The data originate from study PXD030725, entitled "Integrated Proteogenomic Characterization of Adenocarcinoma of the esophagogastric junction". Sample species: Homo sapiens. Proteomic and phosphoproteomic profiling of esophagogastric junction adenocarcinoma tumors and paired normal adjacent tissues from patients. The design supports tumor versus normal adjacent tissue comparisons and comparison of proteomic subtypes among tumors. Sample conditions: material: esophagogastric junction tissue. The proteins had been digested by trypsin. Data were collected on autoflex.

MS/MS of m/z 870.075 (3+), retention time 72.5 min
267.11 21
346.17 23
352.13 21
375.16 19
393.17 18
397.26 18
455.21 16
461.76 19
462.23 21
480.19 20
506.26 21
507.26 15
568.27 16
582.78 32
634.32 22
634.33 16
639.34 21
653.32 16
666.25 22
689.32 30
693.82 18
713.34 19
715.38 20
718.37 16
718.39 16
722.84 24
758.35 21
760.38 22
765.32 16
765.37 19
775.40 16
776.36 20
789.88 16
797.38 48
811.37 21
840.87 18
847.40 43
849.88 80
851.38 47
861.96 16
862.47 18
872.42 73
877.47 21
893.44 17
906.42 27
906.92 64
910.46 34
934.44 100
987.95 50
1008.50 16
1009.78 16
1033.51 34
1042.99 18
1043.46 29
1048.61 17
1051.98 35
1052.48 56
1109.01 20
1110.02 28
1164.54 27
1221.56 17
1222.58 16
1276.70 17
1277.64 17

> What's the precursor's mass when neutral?
First m/z − 1.00728, then × 3: 2607.203 Da.

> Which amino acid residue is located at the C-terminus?
R = arginine.

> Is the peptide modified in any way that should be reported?
No modifications to list.

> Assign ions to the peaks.
689.32: y5+ | 760.38: y6+ +A | 847.40: y7+ +S | 934.44: y8+ +S | 1033.51: y9+ +V | 1164.54: y10+ +M | 582.78: y10++ | 1221.56: y11+ +G | 849.88: y16++ | 906.42: y17++ +I | 987.95: y18++ +Y | 1051.98: y19++ +Q | 393.17: b3+ +YTQ | 506.26: b4+ +L | 634.32: b5+ +Q | 797.38: b6+ +Y | 910.46: b7+ +I | 840.87: y16-H2O++ | 1042.99: y19-H2O++ | 1043.46: y19-NH3++ | 375.16: b3-H2O+ | 893.44: b7-NH3+ | 352.13: internal-YGM | 462.23: internal-QYIG | 1052.48: y19++ isotope

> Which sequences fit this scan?
YTQLQYIGEGAYGMVSSAYDHVR
Confidence: very strong

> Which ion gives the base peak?
Ion: y8+. m/z: 934.44. Corresponds to the last 8 residues (SSAYDHVR), charge 1+.

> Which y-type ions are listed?
y5, y6, y7, y8, y9, y10, y11, y16, y17, y18 and y19.

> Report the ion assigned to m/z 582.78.
The annotation at m/z 582.78 is y10++, which stands for the last 10 residues (MVSSAYDHVR), charge 2+.

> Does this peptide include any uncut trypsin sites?
There are none.